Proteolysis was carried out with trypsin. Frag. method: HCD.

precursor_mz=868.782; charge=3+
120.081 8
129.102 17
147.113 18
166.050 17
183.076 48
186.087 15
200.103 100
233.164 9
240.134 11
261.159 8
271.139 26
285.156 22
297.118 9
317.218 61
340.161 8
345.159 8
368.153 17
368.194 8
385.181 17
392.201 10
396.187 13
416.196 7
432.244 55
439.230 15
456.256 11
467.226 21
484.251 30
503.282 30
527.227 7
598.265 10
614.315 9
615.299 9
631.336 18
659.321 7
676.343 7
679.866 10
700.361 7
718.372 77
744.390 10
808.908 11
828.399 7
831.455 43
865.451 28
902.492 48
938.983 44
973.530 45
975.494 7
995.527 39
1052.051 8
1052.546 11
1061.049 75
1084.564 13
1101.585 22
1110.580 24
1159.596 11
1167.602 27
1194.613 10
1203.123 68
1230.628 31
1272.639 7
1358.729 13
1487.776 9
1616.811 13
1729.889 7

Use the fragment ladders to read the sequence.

Precursor m/z 868.782, charge 3+, neutral mass 2603.324 Da.

y series, reading in from the C-terminus, initial value water plus a proton (19.018):
y1 147.113: +128.095 = K
y3 317.218: +170.105 = possibly A + V, or G + L/I
y4 432.244: +115.026 = tentatively D
y5 503.282: +71.038 = A
y6 631.336: +128.054 = Q
y7 718.372: +87.036 = S
y8 831.455: +113.083 = L/I
y9 902.492: +71.037 = A
y10 973.530: +71.038 = A
y11 1101.585: +128.055 = Q
y12 1230.628: +129.043 = E
y13 1358.729: +128.101 = K
y14 1487.776: +129.047 = E
y15 1616.811: +129.035 = E
y16 1729.889: +113.078 = L/I
From the last y ion to the whole peptide (MH+): 874.44 = an unassigned stretch

b series, read from the N-terminus, beginning at a proton (1.007):
b2 200.103: +199.096 = possibly A + Q
b3 271.139: +71.036 = A
b4 385.181: +114.042 = N
b5 484.251: +99.070 = V

Between the cleavages of b 484.251 and y 1729.889, by the precursor mass: 391.20 = an unassigned stretch

These steps get as far as [199.096]ANV[391.20]LEEKEQAALSQA[115.026][170.105]K, leaving the gaps open. L = Leu or Ile.

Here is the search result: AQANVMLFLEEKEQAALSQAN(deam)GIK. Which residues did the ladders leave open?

AQ weighs 199.096, for the gap of 199.096.
MLF weighs 391.193, for the gap of 391.20.
N(deam) weighs 115.027, for the gap of 115.026.
GI weighs 170.106, for the gap of 170.105.
Whole peptide: calculated 2603.327 Da, measured 2603.324.

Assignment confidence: 99%
Explained peaks:
- b2, 200.103
- y7, 718.372
- y19^2, 1061.049
- y22^2, 1203.123
- y3, 317.218
- y4, 432.244
- b2-NH3, 183.076
- y9, 902.492
- y10, 973.530
- y17^2, 938.983
- y8, 831.455
- y18^2, 995.527
- y12, 1230.628
- b5, 484.251
- y5, 503.282
- y16^2, 865.451
- y21^2, 1167.602
- b3, 271.139
- y20^2, 1110.580
- int ANV, 285.156
- y11, 1101.585
- b5-NH3, 467.226
- y1, 147.113
- y6, 631.336
- b4-NH3, 368.153
- y1-H2O, 129.102
- b4, 385.181
- int AN, 186.087
- y11-NH3, 1084.564
- y15, 1616.811
- y13, 1358.729
- y19-H2O^2 13C, 1052.546
- y15^2, 808.908
- a5, 456.256
- y13^2, 679.866
- int MLF, 392.201
- b6-NH3, 598.265
- y22-NH3^2, 1194.613
- y14^2, 744.390
- y14, 1487.776
- y6-NH3, 614.315
- int LF-CO, 233.164
- immonium F, 120.081
- int NVM, 345.159
- y19-H2O^2, 1052.051
- int LF, 261.159
- int ANVM, 416.196
- y16, 1729.889
- y7-H2O, 700.361